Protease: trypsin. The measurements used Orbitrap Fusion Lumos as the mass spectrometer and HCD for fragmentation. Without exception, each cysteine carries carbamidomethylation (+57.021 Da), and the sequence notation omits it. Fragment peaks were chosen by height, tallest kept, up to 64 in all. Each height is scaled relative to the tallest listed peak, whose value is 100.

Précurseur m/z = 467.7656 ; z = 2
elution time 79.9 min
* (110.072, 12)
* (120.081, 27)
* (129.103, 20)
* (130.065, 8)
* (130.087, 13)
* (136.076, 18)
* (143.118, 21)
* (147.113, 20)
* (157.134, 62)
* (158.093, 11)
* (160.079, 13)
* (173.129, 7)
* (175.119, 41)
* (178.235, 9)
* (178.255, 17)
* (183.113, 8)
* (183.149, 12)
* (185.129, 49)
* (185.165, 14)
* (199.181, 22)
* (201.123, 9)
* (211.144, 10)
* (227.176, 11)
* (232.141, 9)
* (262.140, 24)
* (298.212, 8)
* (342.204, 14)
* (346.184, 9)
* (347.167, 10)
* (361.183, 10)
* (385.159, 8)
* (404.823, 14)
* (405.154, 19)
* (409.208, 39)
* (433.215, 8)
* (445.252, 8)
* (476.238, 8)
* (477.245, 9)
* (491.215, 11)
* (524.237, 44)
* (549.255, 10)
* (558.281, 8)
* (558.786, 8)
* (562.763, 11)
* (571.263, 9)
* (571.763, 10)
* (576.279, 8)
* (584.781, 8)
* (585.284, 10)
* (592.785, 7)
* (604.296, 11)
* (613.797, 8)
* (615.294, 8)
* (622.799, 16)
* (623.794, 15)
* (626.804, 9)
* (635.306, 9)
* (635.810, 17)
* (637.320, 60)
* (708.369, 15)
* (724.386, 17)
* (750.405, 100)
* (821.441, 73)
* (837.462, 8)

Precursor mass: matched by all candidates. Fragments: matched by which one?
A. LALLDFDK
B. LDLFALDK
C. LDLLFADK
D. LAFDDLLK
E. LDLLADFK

A; LALLDFDK. Matched ions (b and y): 9 for A, 4 for B, 4 for C, 4 for D and 4 for E.

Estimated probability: 99%
Fragment assignments: 147.113 [y1+ +K], 262.140 [y2+ +D], 409.208 [y3+ +F], 524.237 [y4+ +D], 637.320 [y5+ +L], 750.405 [y6+ +L], 821.441 [y7+ +A], 185.129 [b2+ +LA], 298.212 [b3+ +L], 129.103 [y1-H2O+], 130.087 [y1-NH3+], 157.134 [a2+], 199.181 [internal LL-CO], 227.176 [internal LL], 342.204 [internal LLD], 491.215 [internal LDFD], 120.081 [imm(F)]